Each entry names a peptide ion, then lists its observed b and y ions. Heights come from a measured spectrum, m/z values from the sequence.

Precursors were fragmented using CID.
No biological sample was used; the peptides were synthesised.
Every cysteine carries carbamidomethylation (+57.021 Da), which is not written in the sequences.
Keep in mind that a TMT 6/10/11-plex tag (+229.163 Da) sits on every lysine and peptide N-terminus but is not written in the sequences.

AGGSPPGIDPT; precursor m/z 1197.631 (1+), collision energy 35
415.250 1 b3
502.251 6 y5
696.356 12 y7
753.409 3 b7
866.493 9 b8
981.520 100 b9
1078.573 2 b10

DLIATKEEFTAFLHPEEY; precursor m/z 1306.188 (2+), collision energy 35
440.166 2 y3
458.281 3 b2
537.219 7 y4
571.365 5 b3
642.402 3 b4
674.278 6 y5
743.450 1 b5
753.434 9 b9 2+
756.338 1 y12 2+
787.362 3 y6
803.958 14 b10 2+
839.477 40 b11 2+
913.011 100 b12 2+
934.430 10 y7
969.553 90 b13 2+
985.491 3 y14 2+
1005.468 5 y8
1021.009 3 y15 2+
1038.083 95 b14 2+
1100.708 6 b6
1106.515 7 y9
1134.094 6 y17 2+
1151.130 22 b16 2+
1215.651 35 b17 2+
1229.751 7 b7
1253.584 5 y10
1358.793 9 b8
1382.626 2 y11
1505.862 7 b9
1511.669 4 y12
1606.909 7 b10
1677.946 8 b11
1825.015 11 b12
1868.927 1 y13
1938.099 30 b13
1969.974 3 y14

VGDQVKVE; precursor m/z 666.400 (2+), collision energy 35
329.239 11 b1
386.260 5 b2
501.287 100 b3
502.285 22 y7 2+
543.340 75 b6 2+
592.874 41 b7 2+
604.387 18 y3
629.346 12 b4
703.455 6 y4
728.414 8 b5
831.514 69 y5
946.541 4 y6
1003.562 29 y7

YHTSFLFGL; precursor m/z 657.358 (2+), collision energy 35
336.192 11 y3
359.690 4 b4 2+
393.234 1 b1
433.224 46 b5 2+
449.276 5 y4
489.766 100 b6 2+
530.292 6 b2
563.300 85 b7 2+
591.811 76 b8 2+
596.344 4 y5
631.340 5 b3
718.372 7 b4
784.424 2 y7
865.441 15 b5
978.525 40 b6
1125.593 1 b7

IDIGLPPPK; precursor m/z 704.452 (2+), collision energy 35
343.254 3 b1
376.276 6 y1
458.281 26 b2
473.328 16 y2
570.381 14 y3
571.365 12 b3
628.387 27 b4
667.434 100 y4
741.471 70 b5
780.518 3 y5
837.540 8 y6
838.524 7 b6
950.624 9 y7
1065.651 4 y8

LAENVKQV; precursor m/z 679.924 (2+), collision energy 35
343.254 23 b1
414.291 12 b2
543.334 32 b3
557.355 64 b6 2+
603.403 26 y3
621.385 100 b7 2+
657.377 33 b4
702.471 6 y4
756.445 14 b5
816.514 26 y5
945.557 18 y6
1016.594 47 y7
1113.703 3 b6

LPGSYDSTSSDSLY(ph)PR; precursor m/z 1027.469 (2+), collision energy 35
343.254 37 b1
440.307 1 b2
497.328 3 b3
502.708 1 y8 2+
515.201 10 y3
553.232 1 y9 2+
584.361 4 b4
596.748 1 y10 2+
628.285 7 y4
654.261 2 y11 2+
715.317 100 y5
735.793 1 y12 2+
747.424 8 b5
807.820 3 y14 2+
830.344 9 y6
856.346 32 y15 2+
862.451 81 b6
917.376 9 y7
949.483 20 b7
1004.408 33 y8
1050.531 10 b8
1105.456 7 y9
1137.562 6 b9
1192.488 65 y10
1224.595 4 b10
1307.515 6 y11
1339.621 72 b11
1426.654 5 b12
1470.578 3 y12
1539.738 8 b13
1557.610 4 y13
1614.632 18 y14
1711.685 64 y15
1782.767 10 b14
1879.820 4 b15

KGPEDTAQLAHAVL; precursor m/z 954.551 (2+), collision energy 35
439.266 2 y4
510.303 1 y5
579.332 1 b7 2+
587.428 3 b1
643.361 12 b8 2+
644.450 2 b2
699.903 17 b9 2+
735.422 46 b10 2+
803.951 64 b11 2+
839.470 100 b12 2+
870.545 3 b4
889.004 97 b13 2+
923.531 12 y9
985.572 17 b5
1086.620 1 b6
1157.657 3 b7
1285.715 5 b8
1321.675 2 y13
1398.799 8 b9
1469.836 16 b10

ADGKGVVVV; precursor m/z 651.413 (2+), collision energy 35
301.207 3 b1
415.292 4 y4
416.234 31 b2
444.271 4 b5 2+
493.805 24 b6 2+
543.340 54 b7 2+
592.874 100 b8 2+
830.514 1 b4
886.592 24 y7
887.535 13 b5
986.604 1 b6
1001.619 3 y8
1085.672 1 b7

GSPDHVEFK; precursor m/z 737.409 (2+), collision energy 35
287.192 4 b1
374.224 10 b2
376.276 10 y1
444.761 1 y5 2+
471.276 1 b3
476.240 2 b7 2+
523.344 26 y2
550.801 2 y7 2+
586.303 100 b4
594.317 3 y8 2+
652.387 23 y3
723.362 11 b5
751.455 11 y4
822.431 10 b6
888.514 93 y5
951.473 15 b7
1003.541 2 y6
1098.542 5 b8
1100.594 13 y7
1187.626 2 y8

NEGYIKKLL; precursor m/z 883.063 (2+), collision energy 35
344.213 7 b1
473.256 13 b2
480.355 2 y4 2+
530.277 6 b3
536.897 2 y5 2+
582.345 4 b6 2+
602.444 11 y3
618.428 2 y6 2+
646.939 25 y7 2+
693.341 14 b4
711.460 6 y8 2+
760.974 100 b7 2+
806.425 12 b5
817.516 90 b8 2+
959.702 19 y4
1072.786 10 y5
1163.682 13 b6
1235.849 5 y6
1292.871 30 y7
1421.913 6 y8

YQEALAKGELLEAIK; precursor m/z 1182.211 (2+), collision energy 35
376.276 35 y1
393.234 9 b1
489.360 20 y2
521.292 14 b2
560.397 50 y3
631.879 6 b7 2+
650.335 40 b3
660.390 5 b8 2+
689.440 23 y4
721.372 50 b4
724.911 22 b9 2+
729.968 8 y9 2+
765.487 13 y10 2+
781.453 23 b10 2+
802.524 20 y5
822.029 8 y11 2+
834.456 51 b5
837.995 14 b11 2+
857.548 35 y12 2+
902.516 85 b12 2+
905.493 36 b6
915.608 32 y6
922.069 15 y13 2+
938.035 100 b13 2+
986.098 18 y14 2+
994.577 44 b14 2+
1044.650 11 y7
1101.672 93 y8
1262.751 60 b7
1319.772 13 b8
1448.815 38 b9
1458.930 45 y9
1529.967 47 y10
1561.899 24 b10
1643.051 18 y11
1674.983 25 b11
1714.088 20 y12
1804.026 42 b12
1843.130 9 y13
1875.063 26 b13
1971.189 8 y14
1988.147 34 b14

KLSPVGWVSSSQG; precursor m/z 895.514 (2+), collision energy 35
291.130 1 y3
378.162 1 y4
465.194 4 y5
520.847 31 b6 2+
564.262 5 y6
587.428 20 b1
613.887 80 b7 2+
663.421 100 b8 2+
700.512 17 b2
706.937 39 b9 2+
750.342 17 y7
787.544 33 b3
793.969 24 b11 2+
807.363 5 y8
857.998 43 b12 2+
983.665 34 b5
1003.484 14 y10
1040.687 19 b6
1090.516 5 y11
1203.600 2 y12
1226.766 29 b7
1325.835 32 b8
1412.867 7 b9
1499.899 3 b10
1586.931 3 b11

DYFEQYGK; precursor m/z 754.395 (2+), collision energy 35
345.197 84 b1
376.276 54 y1
433.297 64 y2
508.260 59 b2
582.300 3 y7 2+
596.361 83 y3
655.329 66 b3
724.419 96 y4
784.371 100 b4
853.462 61 y5
912.430 68 b5
1000.530 59 y6
1075.493 43 b6
1132.515 34 b7
1163.593 93 y7